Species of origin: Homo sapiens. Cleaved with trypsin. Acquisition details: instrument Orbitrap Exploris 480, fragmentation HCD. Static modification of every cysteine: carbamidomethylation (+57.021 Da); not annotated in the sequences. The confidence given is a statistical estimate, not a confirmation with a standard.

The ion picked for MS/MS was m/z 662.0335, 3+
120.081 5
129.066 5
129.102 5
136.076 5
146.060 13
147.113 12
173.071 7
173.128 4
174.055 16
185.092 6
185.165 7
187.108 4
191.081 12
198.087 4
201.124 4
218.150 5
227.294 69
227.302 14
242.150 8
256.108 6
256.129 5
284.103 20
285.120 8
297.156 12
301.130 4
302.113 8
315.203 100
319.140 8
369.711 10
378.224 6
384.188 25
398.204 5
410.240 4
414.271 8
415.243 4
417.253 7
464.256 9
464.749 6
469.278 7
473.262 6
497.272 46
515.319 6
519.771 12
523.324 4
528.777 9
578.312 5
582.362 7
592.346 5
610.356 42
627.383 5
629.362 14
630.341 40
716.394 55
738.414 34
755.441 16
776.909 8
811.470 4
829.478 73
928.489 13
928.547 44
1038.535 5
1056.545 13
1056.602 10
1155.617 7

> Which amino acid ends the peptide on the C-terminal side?
The residue is lysine (K).

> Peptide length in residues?
Number of residues: 18.

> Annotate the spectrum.
147.11 [y1] | 218.15 [y2] | 315.20 [y3] | 414.27 [y4] | 515.32 [y5] | 629.36 [y6] | 716.39 [y7] | 829.48 [y8] | 415.24 [y8 2+] | 928.55 [y9] | 1056.60 [y10] | 185.09 [b2] | 256.13 [b3] | 384.19 [b4] | 497.27 [b5] | 610.36 [b6] | 738.41 [b7] | 928.49 [b8] | 1056.55 [b9] | 1155.62 [b10] | 129.10 [y1-H2O] | 201.12 [y2-NH3] | 811.47 [y8-H2O] | 592.35 [b6-H2O] | 1038.54 [b9-H2O] | 469.28 [a5] | 582.36 [a6] | 242.15 [internal-QI] | 297.16 [internal-PAQ] | 319.14 [internal-QW(+3.99)] | 410.24 [internal-PAQI] | 523.32 [internal-PAQIL]

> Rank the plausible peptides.
SPAQILQW(+3.99)QVLSNTVPAK
Conf.: high, 90%

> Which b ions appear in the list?
b2, b3, b4, b5, b6, b7, b8, b9 and b10.

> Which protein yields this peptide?
Kappa-casein (CSN3, P02668, Bos taurus), residues 90 to 107.

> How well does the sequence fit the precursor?
The m/z calculates to 662.0336, so the error is -0.1 ppm.